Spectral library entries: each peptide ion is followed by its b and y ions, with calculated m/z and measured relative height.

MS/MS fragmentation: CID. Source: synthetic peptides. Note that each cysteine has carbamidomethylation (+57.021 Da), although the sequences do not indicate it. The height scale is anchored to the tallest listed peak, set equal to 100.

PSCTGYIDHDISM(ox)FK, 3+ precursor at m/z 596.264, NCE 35
1. 185.092|4.0 b2
2. 221.112|0.1 y3++
3. 294.181|2.0 y2
4. 321.170|0.2 y5++
5. 345.123|2.4 b3
6. 441.217|2.2 y3
7. 446.170|2.6 b4
8. 447.213|29.7 y7++
9. 503.192|2.7 b5
10. 504.726|6.3 y8++
11. 516.216|7.8 b9++
12. 528.249|8.9 y4
13. 561.268|5.2 y9++
14. 573.730|21.9 b10++
15. 630.272|2.0 b11++
16. 641.333|12.2 y5
17. 642.800|7.2 y10++
18. 666.255|6.1 b6
19. 671.311|25.4 y11++
20. 673.788|1.3 b12++
21. 721.835|36.4 y12++
22. 747.305|3.2 b13++
23. 756.360|19.1 y6
24. 779.339|3.0 b7
25. 801.850|90.7 y13++
26. 820.840|1.2 b14++
27. 845.366|100.0 y14++
28. 893.419|5.3 y7
29. 894.366|16.1 b8
30. 1008.445|5.6 y8
31. 1031.425|0.6 b9
32. 1121.530|2.0 y9
33. 1146.452|0.5 b10
34. 1259.536|0.8 b11
35. 1341.614|0.3 y11
36. 1346.568|0.2 b12
37. 1442.662|0.2 y12

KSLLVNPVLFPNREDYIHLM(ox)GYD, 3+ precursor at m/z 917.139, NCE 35
1. 297.108|1.8 y2
2. 328.211|0.5 b6++
3. 329.218|1.9 b3
4. 354.130|2.3 y3
5. 376.158|1.5 y6++
6. 426.271|4.5 b8++
7. 442.302|8.8 b4
8. 501.165|14.0 y4
9. 514.231|1.6 y8++
10. 541.371|16.4 b5
11. 556.347|1.1 b10++
12. 614.249|19.7 y5
13. 636.266|2.3 y10++
14. 655.414|13.1 b6
15. 714.317|8.4 y11++
16. 739.946|4.3 b13++
17. 751.308|62.1 y6
18. 752.466|21.7 b7
19. 771.338|5.1 y12++
20. 804.467|15.7 b14++
21. 819.865|30.7 y13++
22. 851.535|37.5 b8
23. 861.981|48.3 b15++
24. 864.392|49.3 y7
25. 893.399|21.9 y14++
26. 943.512|18.4 b16++
27. 964.619|15.7 b9
28. 1000.054|98.4 b17++
29. 1027.455|26.2 y8
30. 1048.001|80.5 y17++
31. 1068.584|100.0 b18++
32. 1105.023|77.3 y18++
33. 1111.687|20.6 b10
34. 1125.126|89.2 b19++
35. 1142.482|5.8 y9
36. 1154.557|61.5 y19++
37. 1198.643|8.5 b20++
38. 1208.740|2.7 b11
39. 1211.099|32.7 y20++
40. 1267.641|38.3 y21++
41. 1271.525|2.7 y10
42. 1308.686|2.0 b22++
43. 1311.157|94.6 y22++
44. 1322.783|1.9 b12
45. 1427.626|1.0 y11
46. 1478.884|0.3 b13
47. 1541.669|1.2 y12
48. 1607.927|0.1 b14
49. 1638.722|9.4 y13
50. 1722.954|0.4 b15
51. 1785.790|1.8 y14
52. 1886.017|0.2 b16
53. 1898.874|1.5 y15
54. 1997.943|0.3 y16
55. 1999.101|0.3 b17

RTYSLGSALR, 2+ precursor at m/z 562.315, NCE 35
1. 175.119|43.8 y1
2. 258.156|2.3 b2
3. 288.203|5.3 y2
4. 339.682|1.2 b6++
5. 352.208|2.0 y7++
6. 359.240|6.2 y3
7. 383.198|7.4 b7++
8. 421.219|6.9 b3
9. 446.272|4.3 y4
10. 475.259|7.0 b9++
11. 503.294|19.6 y5
12. 508.251|8.5 b4
13. 616.378|10.7 y6
14. 621.336|13.7 b5
15. 678.357|15.3 b6
16. 703.410|21.2 y7
17. 765.389|21.1 b7
18. 836.426|72.7 b8
19. 866.473|45.8 y8
20. 949.510|100.0 b9
21. 967.521|80.3 y9

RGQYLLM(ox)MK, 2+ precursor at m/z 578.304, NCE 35
1. 214.130|1.2 b2
2. 253.130|0.8 b4++
3. 278.153|30.5 y2
4. 309.672|5.5 b5++
5. 326.182|0.7 y5++
6. 342.188|7.1 b3
7. 366.214|9.0 b6++
8. 407.714|13.8 y6++
9. 425.189|26.6 y3
10. 439.731|13.7 b7++
11. 471.743|1.4 y7++
12. 500.254|4.3 y8++
13. 505.252|25.5 b8++
14. 505.252|25.5 b4
15. 538.273|34.1 y4
16. 618.336|45.1 b5
17. 651.357|7.3 y5
18. 731.420|100.0 b6
19. 814.420|54.5 y6
20. 878.455|79.7 b7
21. 942.479|0.9 y7
22. 999.500|8.4 y8
23. 1009.496|42.1 b8

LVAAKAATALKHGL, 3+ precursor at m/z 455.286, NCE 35
1. 132.102|0.1 y1
2. 189.123|0.3 y2
3. 213.160|5.6 b2
4. 227.642|0.1 y4++
5. 242.168|0.1 b5++
6. 284.184|1.0 y5++
7. 284.197|1.0 b3
8. 313.205|0.1 b7++
9. 319.703|0.7 y6++
10. 326.182|1.9 y3
11. 355.234|0.4 b4
12. 363.729|0.1 b8++
13. 370.227|0.8 y7++
14. 399.248|0.2 b9++
15. 405.745|0.2 y8++
16. 441.264|0.9 y9++
17. 483.329|0.2 b5
18. 505.311|1.9 y10++
19. 519.837|0.9 b11++
20. 540.830|4.4 y11++
21. 554.366|0.2 b6
22. 567.361|10.1 y5
23. 576.348|100.0 y12++
24. 588.367|0.8 b12++
25. 616.877|0.8 b13++
26. 625.883|8.8 y13++
27. 638.398|1.0 y6
28. 726.451|0.4 b8
29. 739.446|0.7 y7
30. 797.488|0.4 b9
31. 810.483|0.5 y8
32. 881.520|0.6 y9
33. 910.572|0.1 b10
34. 1009.615|0.1 y10
35. 1038.667|0.1 b11

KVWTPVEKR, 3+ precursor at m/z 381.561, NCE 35
1. 152.111|2.3 y2++
2. 175.119|5.4 y1
3. 207.629|4.3 b3++
4. 228.171|4.6 b2
5. 258.152|3.4 b4++
6. 266.166|0.4 y4++
7. 303.214|15.1 y2
8. 306.679|6.0 b5++
9. 314.692|35.6 y5++
10. 356.213|6.3 b6++
11. 365.216|10.3 y6++
12. 414.250|3.4 b3
13. 432.257|38.8 y3
14. 458.256|100.0 y7++
15. 507.790|94.3 y8++
16. 515.298|15.0 b4
17. 531.325|11.6 y4
18. 612.350|3.4 b5
19. 628.378|28.1 y5
20. 711.419|1.8 b6
21. 729.425|8.5 y6
22. 840.461|1.2 b7
23. 915.505|0.1 y7

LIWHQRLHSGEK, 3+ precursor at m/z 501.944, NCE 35
1. 147.113|0.7 y1
2. 167.092|0.1 y3++
3. 227.175|6.5 b2
4. 275.660|0.2 b4++
5. 276.155|0.6 y2
6. 279.138|0.4 y5++
7. 333.177|0.9 y3
8. 335.680|0.2 y6++
9. 339.690|0.1 b5++
10. 413.255|2.7 b3
11. 413.730|2.7 y7++
12. 417.740|2.1 b6++
13. 420.209|3.5 y4
14. 474.282|2.5 b7++
15. 477.759|11.5 y8++
16. 542.812|3.1 b8++
17. 546.289|16.6 y9++
18. 550.314|3.1 b4
19. 557.268|3.4 y5
20. 586.328|1.1 b9++
21. 614.839|1.7 b10++
22. 639.329|100.0 y10++
23. 670.352|3.5 y6
24. 678.372|1.4 b5
25. 679.360|27.1 b11++
26. 695.871|14.6 y11++
27. 826.453|0.4 y7
28. 834.473|0.3 b6
29. 947.557|0.4 b7
30. 954.512|0.9 y8
31. 1084.616|0.1 b8
32. 1091.570|0.1 y9
33. 1171.648|0.1 b9

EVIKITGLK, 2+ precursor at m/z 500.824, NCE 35
1. 147.113|8.4 y1
2. 209.637|0.1 y4++
3. 229.118|29.2 b2
4. 260.197|4.6 y2
5. 266.179|0.1 y5++
6. 317.218|17.6 y3
7. 330.226|20.1 y6++
8. 342.202|9.0 b3
9. 371.229|1.2 b7++
10. 386.768|92.5 y7++
11. 418.266|58.7 y4
12. 436.302|53.3 y8++
13. 470.297|5.5 b4
14. 531.350|82.5 y5
15. 583.381|8.7 b5
16. 659.445|80.6 y6
17. 684.429|3.7 b6
18. 741.451|3.7 b7
19. 772.529|100.0 y7
20. 854.535|24.7 b8
21. 871.598|0.9 y8

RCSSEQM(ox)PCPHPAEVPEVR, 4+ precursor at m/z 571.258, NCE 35
1. 175.119|0.2 y1
2. 202.119|0.1 y3++
3. 246.105|0.2 b4++
4. 250.645|0.7 y4++
5. 274.187|1.5 y2
6. 300.179|0.4 y5++
7. 310.626|1.1 b5++
8. 317.139|0.6 b2
9. 345.186|0.5 y9+++
10. 364.701|0.3 y6++
11. 374.656|3.2 b6++
12. 400.219|0.5 y7++
13. 403.230|0.3 y3
14. 404.171|1.1 b3
15. 448.173|36.3 b7++
16. 448.745|16.3 y8++
17. 462.850|0.2 b11+++
18. 491.203|1.8 b4
19. 495.201|0.7 b12+++
20. 496.700|0.9 b8++
21. 500.283|2.9 y4
22. 512.243|6.9 y13+++
23. 517.275|0.9 y9++
24. 561.894|12.2 b14+++
25. 565.801|0.1 y10++
26. 576.715|0.1 b9++
27. 599.351|0.5 y5
28. 620.246|7.2 b5
29. 625.242|0.3 b10++
30. 627.268|0.4 b16+++
31. 670.282|0.9 b17+++
32. 694.343|100.0 y12++
33. 703.305|2.7 b18+++
34. 709.308|0.5 y18+++
35. 728.394|0.7 y6
36. 742.297|7.3 b12++
37. 748.304|4.6 b6
38. 767.861|12.5 y13++
39. 777.816|0.6 b13++
40. 799.431|0.7 y7
41. 831.890|1.4 y14++
42. 842.337|1.1 b14++
43. 895.340|4.1 b7
44. 896.411|3.2 y15++
45. 896.484|3.2 y8
46. 940.398|0.3 b16++
47. 983.443|0.1 y17++
48. 1004.919|0.1 b17++
49. 1033.542|0.1 y9
50. 1130.595|0.2 y10

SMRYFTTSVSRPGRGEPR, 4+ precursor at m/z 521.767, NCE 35
1. 175.119|11.2 y1
2. 201.111|0.4 y3++
3. 219.080|0.8 b2
4. 224.458|0.1 y6+++
5. 272.172|100.0 y2
6. 307.672|0.2 y5++
7. 308.842|0.4 y8+++
8. 336.183|0.3 y6++
9. 337.853|0.9 y9+++
10. 343.160|1.3 b5++
11. 370.876|4.6 y10+++
12. 375.181|5.9 b3
13. 384.709|7.6 y7++
14. 399.886|3.6 y11+++
15. 401.214|1.1 y3
16. 433.569|4.4 y12+++
17. 439.552|1.9 b11+++
18. 444.208|1.5 b7++
19. 458.236|7.3 y4
20. 467.252|7.1 y13+++
21. 471.903|1.0 b12+++
22. 490.910|2.5 b13+++
23. 516.274|2.3 y14+++
24. 537.258|2.2 b9++
25. 538.244|3.6 b4
26. 542.944|14.1 b14+++
27. 555.810|6.7 y10++
28. 570.629|21.0 y15+++
29. 599.326|39.5 y11++
30. 614.337|1.3 y5
31. 622.662|2.5 y16+++
32. 637.316|5.3 b17+++
33. 649.850|8.1 y12++
34. 658.824|3.9 b11++
35. 666.343|1.4 y17+++
36. 671.358|1.2 y6
37. 685.313|9.6 b5
38. 700.374|3.7 y13++
39. 707.351|1.7 b12++
40. 768.411|5.3 y7
41. 773.908|1.5 y14++
42. 786.360|6.8 b6
43. 813.912|0.1 b14++
44. 842.423|0.3 b15++
45. 855.440|1.7 y15++
46. 887.408|2.6 b7
47. 924.512|0.3 y8
48. 974.440|2.6 b8
49. 1011.544|0.9 y9
50. 1073.508|0.8 b9
51. 1160.541|0.4 b10

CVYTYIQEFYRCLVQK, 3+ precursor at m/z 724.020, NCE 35
1. 244.166|1.1 y4++
2. 260.106|3.6 b2
3. 275.171|0.3 y2
4. 324.181|0.5 y5++
5. 374.240|0.3 y3
6. 402.231|0.3 y6++
7. 423.170|2.0 b3
8. 483.763|0.8 y7++
9. 487.324|0.5 y4
10. 524.217|1.1 b4
11. 557.297|1.0 y8++
12. 621.819|2.2 y9++
13. 647.354|1.1 y5
14. 685.848|3.7 y10++
15. 687.281|1.4 b5
16. 742.390|7.1 y11++
17. 800.365|1.2 b6
18. 803.456|0.3 y6
19. 823.922|12.8 y12++
20. 842.368|0.9 b12++
21. 874.445|18.6 y13++
22. 928.423|0.6 b7
23. 955.977|100.0 y14++
24. 966.519|0.3 y7
25. 1005.511|2.2 y15++
26. 1012.474|0.7 b15++
27. 1057.466|0.4 b8
28. 1113.587|0.2 y8
29. 1204.534|1.0 b9
30. 1242.630|0.1 y9
31. 1370.688|0.1 y10
32. 1796.813|0.1 b13